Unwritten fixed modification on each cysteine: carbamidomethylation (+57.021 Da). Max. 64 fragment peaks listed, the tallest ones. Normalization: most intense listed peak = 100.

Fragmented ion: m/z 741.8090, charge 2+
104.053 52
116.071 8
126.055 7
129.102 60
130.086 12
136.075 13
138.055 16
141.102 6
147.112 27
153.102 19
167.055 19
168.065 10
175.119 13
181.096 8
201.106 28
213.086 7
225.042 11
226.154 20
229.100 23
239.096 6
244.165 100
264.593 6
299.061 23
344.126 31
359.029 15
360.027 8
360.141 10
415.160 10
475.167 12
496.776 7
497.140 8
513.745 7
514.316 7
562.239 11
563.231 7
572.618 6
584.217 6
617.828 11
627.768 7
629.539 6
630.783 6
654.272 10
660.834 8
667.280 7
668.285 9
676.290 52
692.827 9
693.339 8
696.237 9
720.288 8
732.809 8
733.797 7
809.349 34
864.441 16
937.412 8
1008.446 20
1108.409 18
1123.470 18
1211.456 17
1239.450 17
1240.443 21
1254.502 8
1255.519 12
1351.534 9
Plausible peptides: unidentified

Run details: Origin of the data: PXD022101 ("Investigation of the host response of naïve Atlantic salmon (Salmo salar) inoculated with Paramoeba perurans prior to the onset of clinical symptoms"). The biological source of the sample is Salmo salar. Digestion was done with trypsin. Peptides were fragmented with HCD and the spectra were recorded on Q Exactive.